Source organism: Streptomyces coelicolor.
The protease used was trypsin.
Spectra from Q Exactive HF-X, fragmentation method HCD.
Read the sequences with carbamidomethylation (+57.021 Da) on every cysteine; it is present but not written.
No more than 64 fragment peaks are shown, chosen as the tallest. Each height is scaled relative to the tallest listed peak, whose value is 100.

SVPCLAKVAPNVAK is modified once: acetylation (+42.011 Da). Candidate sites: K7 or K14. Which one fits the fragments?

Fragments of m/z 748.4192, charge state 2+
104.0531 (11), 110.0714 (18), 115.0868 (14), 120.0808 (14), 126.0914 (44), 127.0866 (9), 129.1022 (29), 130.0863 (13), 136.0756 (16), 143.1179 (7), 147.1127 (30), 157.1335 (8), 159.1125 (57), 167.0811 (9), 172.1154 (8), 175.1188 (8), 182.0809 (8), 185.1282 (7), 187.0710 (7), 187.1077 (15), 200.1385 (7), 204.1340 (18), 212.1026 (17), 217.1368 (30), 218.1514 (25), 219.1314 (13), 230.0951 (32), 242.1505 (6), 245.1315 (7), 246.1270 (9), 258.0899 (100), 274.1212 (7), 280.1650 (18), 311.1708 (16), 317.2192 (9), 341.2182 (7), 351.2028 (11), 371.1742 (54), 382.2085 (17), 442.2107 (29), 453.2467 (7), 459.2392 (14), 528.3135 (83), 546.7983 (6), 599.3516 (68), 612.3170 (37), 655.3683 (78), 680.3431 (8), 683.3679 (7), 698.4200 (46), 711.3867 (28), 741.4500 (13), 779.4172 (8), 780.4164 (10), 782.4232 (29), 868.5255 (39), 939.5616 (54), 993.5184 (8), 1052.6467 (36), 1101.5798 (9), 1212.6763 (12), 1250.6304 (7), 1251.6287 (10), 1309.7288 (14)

site: K7 | peptide: SVPCLAK(ac)VAPNVAK. The signal assigned to y5 at 528.3135, y6 at 599.3516 and y7 at 698.4200 is compatible with K7 and not with K14.

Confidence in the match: secure
Peaks accounted for:
126.0914 → imm(K(ac)-NH3)
129.1022 → y1-H2O
130.0863 → y1-NH3
143.1179 → imm(K(ac))
147.1127 → y1
157.1335 → int LA-CO
159.1125 → a2
185.1282 → int LA
187.1077 → b2
200.1385 → y2-H2O
212.1026 → int PN
218.1514 → y2
230.0951 → int PC-CO
242.1505 → int AK(ac)
246.1270 → int CL-CO
258.0899 → int PC
274.1212 → int CL
311.1708 → int PNV
317.2192 → y3
341.2182 → int AK(ac)V
371.1742 → int PCL
382.2085 → int VAPN
442.2107 → int PCLA
528.3135 → y5
599.3516 → y6
612.3170 → int PCLAK(ac)
655.3683 → y12^2
698.4200 → y7
711.3867 → int PCLAK(ac)V
868.5255 → y8
939.5616 → y9
1052.6467 → y10
1212.6763 → y11
1309.7288 → y12